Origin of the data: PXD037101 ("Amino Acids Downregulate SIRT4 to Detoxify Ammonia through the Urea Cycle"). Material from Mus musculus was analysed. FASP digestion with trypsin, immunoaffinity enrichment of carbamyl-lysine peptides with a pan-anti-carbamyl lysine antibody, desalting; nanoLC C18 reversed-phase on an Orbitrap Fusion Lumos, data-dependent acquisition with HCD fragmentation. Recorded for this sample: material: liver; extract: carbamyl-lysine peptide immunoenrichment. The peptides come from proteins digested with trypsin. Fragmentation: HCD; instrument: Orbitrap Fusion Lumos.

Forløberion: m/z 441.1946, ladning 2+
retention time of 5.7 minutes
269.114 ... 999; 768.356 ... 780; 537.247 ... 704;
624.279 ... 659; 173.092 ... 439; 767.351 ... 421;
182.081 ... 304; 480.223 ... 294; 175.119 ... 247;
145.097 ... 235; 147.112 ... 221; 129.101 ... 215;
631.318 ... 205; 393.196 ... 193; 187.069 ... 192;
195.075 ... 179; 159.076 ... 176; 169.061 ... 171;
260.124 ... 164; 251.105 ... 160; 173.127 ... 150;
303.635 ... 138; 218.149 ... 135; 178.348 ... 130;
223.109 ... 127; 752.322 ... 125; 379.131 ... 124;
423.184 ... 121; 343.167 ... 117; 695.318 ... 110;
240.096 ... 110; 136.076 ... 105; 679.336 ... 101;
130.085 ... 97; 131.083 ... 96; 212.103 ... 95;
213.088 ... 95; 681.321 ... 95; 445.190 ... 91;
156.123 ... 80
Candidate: EGASGSSMR
How sure: confident
Alternatives: none
PTMs: none | Molecular formula: C32H56N12O15S | Monoisotopic mass: 880.3709 Da | Error: +4.3 ppm | Share of listed intensity explained: 36% | Backbone bonds with an ion: 7 of 8 | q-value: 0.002 | From protein: Tetratricopeptide repeat protein 39B (Ttc39b, Q8BYY4) | Residues: 276-284 | Organism: Mus musculus | Residues the ladder does not order: S7-M8
Ions assigned:
537.25,y5+
624.28,y6+
480.22,y4+
175.12,y1+
393.20,y3+
187.07,b2+
159.08,a2+
169.06,b2-H2O+
260.12,y5-H2O++
303.64,y6-H2O++
752.32,y8+
695.32,y7+
240.10,b3-H2O+